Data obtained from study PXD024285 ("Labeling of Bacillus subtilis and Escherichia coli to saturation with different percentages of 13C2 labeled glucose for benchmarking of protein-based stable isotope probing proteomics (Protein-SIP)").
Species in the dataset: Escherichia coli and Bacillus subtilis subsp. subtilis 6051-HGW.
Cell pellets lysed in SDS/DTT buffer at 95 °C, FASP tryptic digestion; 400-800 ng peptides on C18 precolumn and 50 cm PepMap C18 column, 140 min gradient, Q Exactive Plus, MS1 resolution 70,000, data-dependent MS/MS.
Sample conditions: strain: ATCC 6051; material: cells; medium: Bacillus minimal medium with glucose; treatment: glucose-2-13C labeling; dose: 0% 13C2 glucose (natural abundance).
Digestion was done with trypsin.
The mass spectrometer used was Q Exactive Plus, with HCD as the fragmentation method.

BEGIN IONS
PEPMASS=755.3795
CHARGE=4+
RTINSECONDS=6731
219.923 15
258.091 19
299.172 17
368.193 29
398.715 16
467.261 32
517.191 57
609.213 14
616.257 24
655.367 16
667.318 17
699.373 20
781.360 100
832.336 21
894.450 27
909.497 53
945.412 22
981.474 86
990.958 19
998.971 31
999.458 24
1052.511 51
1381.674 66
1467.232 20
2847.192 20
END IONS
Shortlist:
* SVAGAVVDPLLPC[Carbamidomethyl]MQVSELASLNNNTYR - 90%
Calculated mass: 3017.4950 Da
Precursor mass error: -2.0 ppm
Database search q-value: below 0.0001
Protein: NAD kinase 2 (nadK2, O34934)
Protein positions: 169-196
Residues whose order the peaks leave open: S1-D8, P9-L10, P12-V16, S17-L19, N24-R28
Peaks accounted for: 667.318 is y5, 781.360 is y6, 894.450 is y7, 981.474 is y8, 1052.511 is y9, 1381.674 is y12, 998.971 is y17^2, 699.373 is b8, 909.497 is b10, 368.193 is b5-18, 467.261 is b6-18, 258.091 is int PC[Carbamidomethyl], 299.172 is int VAGA, 517.191 is int PC[Carbamidomethyl]MQ, 616.257 is int PC[Carbamidomethyl]MQV